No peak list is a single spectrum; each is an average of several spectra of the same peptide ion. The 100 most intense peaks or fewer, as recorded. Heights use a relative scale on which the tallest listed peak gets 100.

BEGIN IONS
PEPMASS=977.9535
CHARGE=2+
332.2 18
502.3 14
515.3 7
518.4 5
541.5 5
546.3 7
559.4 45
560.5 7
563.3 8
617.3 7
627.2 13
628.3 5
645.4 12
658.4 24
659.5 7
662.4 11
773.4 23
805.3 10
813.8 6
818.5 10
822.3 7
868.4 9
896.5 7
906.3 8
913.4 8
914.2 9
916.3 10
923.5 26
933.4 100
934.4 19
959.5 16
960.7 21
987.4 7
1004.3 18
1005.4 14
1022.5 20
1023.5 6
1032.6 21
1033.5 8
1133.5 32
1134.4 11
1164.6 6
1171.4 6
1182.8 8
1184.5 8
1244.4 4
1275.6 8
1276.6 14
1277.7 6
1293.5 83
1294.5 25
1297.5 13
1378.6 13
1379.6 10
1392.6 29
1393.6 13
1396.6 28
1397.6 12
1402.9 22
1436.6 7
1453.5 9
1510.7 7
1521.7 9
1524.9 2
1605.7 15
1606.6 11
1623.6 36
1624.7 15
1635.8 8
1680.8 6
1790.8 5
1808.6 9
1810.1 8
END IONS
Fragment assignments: 332.2: y3 +GQK, 502.3: y5 +GI, 559.4: y6 +G, 658.4: y7 +V, 773.4: y8 +D, 933.4: y9 +C[Carbamidomethyl], 1032.6: y10 +V, 1133.5: y11 +T, 1293.5: y12 +C[Carbamidomethyl], 1392.6: y13 +V, 1521.7: y14 +E, 1635.8: y15 +N, 818.5: y15++, 868.4: y16++ +V, 563.3: b5, 662.4: b6 +V, 822.3: b7 +C[Carbamidomethyl], 923.5: b8 +T, 1022.5: b9 +V, 1297.5: b11 +C[Carbamidomethyl]D, 1396.6: b12 +V, 1453.5: b13 +G, 1510.7: b14 +G, 1623.6: b15 +I, 1680.8: b16 +G, 1275.6: y12-H2O, 1276.6: y12-NH3, 546.3: b5-NH3, 645.4: b6-NH3, 805.3: b7-NH3, 906.3: b8-NH3, 1164.6: b10-H2O, 1378.6: b12-H2O, 1436.6: b13-NH3, 1605.7: b15-H2O, 1790.8: b17-H2O, 560.5: y6 13C, 659.5: y7 13C, 934.4: y9 13C, 1023.5: b9 13C, 1033.5: y10 13C, 1134.4: y11 13C, 1277.7: y12-NH3 13C, 1294.5: y12 13C, 1393.6: y13 13C, 1397.6: b12 13C, 1606.6: b15-H2O 13C, 1624.7: b15 13C
Ranking:
- GYVNEVC[Carbamidomethyl]TVC[Carbamidomethyl]DVGGIGQK	99%
Mods: carbamidomethylation on C7 and carbamidomethylation on C10 | Formula: C81H131N23O29S2 | Bond coverage: 15 of 17 | Protein match: Putative coatomer subunit alpha (SPBPJ4664.04, Q96WV5) | Taxon: Schizosaccharomyces pombe | Order not shown by the fragments: G1-Y2, Q17-K18

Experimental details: Sampled organism(s): Schizosaccharomyces pombe. Fragmented by CID. MS2 resolution: low (0.5 m/z tolerance).